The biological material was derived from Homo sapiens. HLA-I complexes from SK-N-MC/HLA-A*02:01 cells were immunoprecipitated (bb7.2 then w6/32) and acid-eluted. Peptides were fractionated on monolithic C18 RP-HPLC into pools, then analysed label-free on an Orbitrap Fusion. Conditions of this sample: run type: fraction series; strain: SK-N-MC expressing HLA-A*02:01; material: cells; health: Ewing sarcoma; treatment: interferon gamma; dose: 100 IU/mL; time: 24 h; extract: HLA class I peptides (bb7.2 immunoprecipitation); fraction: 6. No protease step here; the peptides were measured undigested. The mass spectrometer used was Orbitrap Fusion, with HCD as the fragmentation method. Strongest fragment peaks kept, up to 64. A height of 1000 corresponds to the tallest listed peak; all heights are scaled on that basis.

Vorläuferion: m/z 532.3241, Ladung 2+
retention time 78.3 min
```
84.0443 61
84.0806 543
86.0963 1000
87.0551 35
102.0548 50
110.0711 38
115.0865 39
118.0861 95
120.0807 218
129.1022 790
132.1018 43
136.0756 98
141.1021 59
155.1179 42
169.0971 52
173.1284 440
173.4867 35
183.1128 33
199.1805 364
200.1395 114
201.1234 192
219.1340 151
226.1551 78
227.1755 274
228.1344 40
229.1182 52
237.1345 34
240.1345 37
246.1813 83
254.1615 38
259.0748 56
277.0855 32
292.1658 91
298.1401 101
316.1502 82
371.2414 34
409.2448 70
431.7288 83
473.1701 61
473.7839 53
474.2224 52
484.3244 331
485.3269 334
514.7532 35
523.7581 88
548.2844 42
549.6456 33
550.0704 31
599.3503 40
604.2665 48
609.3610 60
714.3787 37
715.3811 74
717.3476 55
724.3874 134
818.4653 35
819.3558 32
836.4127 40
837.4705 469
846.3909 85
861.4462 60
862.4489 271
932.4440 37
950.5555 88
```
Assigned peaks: y1 +V at 118.0861 | y2 +K at 246.1813 | y3 +Y at 409.2448 | y5 +SI at 609.3610 | y6 +D at 724.3874 | y7 +I at 837.4705 | y8 +L at 950.5555 | b2 +IL at 227.1755 | b7 at 818.4653 | b8(2+) +K at 473.7839 | a2 at 199.1805 | int(IDS-H2O) at 298.1401 | int(IDS) at 316.1502 | K-NH3 immonium at 84.0806 | L/I immonium at 86.0963 | Y immonium at 136.0756
Peptide call: ILIDSIYKV, 99%
Modifications: none
Formula: C51H86N10O14
Precursor mass error: +1.1 ppm
Bonds covered: 7 of 8
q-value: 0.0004
Protein's organism: Homo sapiens
Stretches of unproven order: S5-I6
Probable co-eluting peptide: SLFDDPRVL, 2+, precursor 531.29. Ions: y1 at 132.1018 | b2 at 201.1234 | y4 at 484.3244 | y5 at 599.3503 | y6 at 714.3787 | y7 at 861.4462